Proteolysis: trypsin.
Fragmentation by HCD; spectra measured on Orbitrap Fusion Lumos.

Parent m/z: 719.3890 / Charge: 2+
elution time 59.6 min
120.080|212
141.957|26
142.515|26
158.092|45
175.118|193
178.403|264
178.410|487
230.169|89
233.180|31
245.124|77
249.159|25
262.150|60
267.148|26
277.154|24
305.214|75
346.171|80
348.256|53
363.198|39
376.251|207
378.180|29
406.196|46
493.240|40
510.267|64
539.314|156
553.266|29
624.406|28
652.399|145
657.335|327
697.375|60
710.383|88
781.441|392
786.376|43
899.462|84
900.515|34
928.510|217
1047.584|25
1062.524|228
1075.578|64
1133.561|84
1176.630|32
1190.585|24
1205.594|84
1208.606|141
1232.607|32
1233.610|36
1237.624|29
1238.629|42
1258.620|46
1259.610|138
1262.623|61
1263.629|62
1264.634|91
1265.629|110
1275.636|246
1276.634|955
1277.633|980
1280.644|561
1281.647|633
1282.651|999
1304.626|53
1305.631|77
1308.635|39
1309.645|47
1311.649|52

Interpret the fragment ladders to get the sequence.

Precursor neutral mass is 1436.763 Da (m/z 719.3890, charge state 2+).

For the y series, read from the C-terminus and start from water plus a proton (19.018):
y1 175.118: +156.100 = R
y2 262.150: +87.032 = S
y3 363.198: +101.048 = T
y4 510.267: +147.069 = F
y5 657.335: +147.068 = F
y6 786.376: +129.041 = E
y7 899.462: +113.086 = L/I
y8 1062.524: +163.062 = Y
Gap from the last y ion to MH+: 375.25 = A with the terminal +304.21

b fragments, read from the N-terminus, starting with one proton (1.007):
b1 376.251: +375.244 = A with the terminal +304.21
b2 539.314: +163.063 = Y
b3 652.399: +113.085 = L/I
b4 781.441: +129.042 = E
b5 928.510: +147.069 = F
b6 1075.578: +147.068 = F
b7 1176.630: +101.052 = T
Beyond the last b ion, up to the whole peptide (MH+, less water): 243.13 = a gap that could be R + S

It matches (+304.21)-AYLEFFTSR, which is 1436.762 Da by calculation. The steps do not tell L from I, so the letters chosen there are not shown by the ladders.

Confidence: 0.99
Ions assigned:
175.118  y1
262.150  y2
363.198  y3
510.267  y4
657.335  y5
786.376  y6
899.462  y7
1062.524  y8
376.251  b1
539.314  b2
652.399  b3
781.441  b4
928.510  b5
1075.578  b6
1176.630  b7
158.092  y1-17
245.124  y2-17
346.171  y3-17
493.240  y4-17
348.256  a1
624.406  a3
900.515  a5
1047.584  a6
710.383  precursor-18^2
406.196  internal-YLE
553.266  internal-YLEF
120.080  F immonium
305.214  tag ion